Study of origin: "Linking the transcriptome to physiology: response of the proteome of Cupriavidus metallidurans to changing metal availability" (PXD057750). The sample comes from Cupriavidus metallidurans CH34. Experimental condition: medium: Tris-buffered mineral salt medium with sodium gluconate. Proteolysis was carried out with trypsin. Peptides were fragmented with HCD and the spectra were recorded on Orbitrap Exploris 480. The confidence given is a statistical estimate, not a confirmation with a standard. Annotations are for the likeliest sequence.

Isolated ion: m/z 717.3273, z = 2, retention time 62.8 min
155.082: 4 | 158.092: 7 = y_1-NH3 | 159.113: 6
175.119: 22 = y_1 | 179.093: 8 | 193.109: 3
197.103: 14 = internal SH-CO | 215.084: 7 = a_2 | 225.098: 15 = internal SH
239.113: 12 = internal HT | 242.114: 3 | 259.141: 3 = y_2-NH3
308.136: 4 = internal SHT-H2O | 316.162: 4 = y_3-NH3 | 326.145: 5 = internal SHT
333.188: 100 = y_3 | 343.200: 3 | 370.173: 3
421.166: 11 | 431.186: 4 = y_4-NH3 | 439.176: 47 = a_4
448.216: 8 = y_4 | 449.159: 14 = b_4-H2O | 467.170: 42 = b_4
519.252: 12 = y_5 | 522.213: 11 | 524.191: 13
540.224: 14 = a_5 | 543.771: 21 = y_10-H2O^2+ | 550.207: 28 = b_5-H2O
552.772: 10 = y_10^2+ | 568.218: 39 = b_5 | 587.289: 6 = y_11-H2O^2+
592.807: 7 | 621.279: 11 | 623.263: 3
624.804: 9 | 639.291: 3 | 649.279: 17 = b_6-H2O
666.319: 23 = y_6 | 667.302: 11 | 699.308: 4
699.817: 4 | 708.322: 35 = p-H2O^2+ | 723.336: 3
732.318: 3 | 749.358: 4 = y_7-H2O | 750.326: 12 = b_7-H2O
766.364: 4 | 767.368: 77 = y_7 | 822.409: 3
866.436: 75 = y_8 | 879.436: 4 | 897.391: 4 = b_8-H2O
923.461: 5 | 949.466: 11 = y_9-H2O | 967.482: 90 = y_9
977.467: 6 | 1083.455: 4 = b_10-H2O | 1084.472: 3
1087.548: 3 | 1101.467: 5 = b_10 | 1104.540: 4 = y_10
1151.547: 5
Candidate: C[Pyro-carbamidomethyl]VSHTVTFADGTR (confidence 0.70) or anything else (confidence 0.30)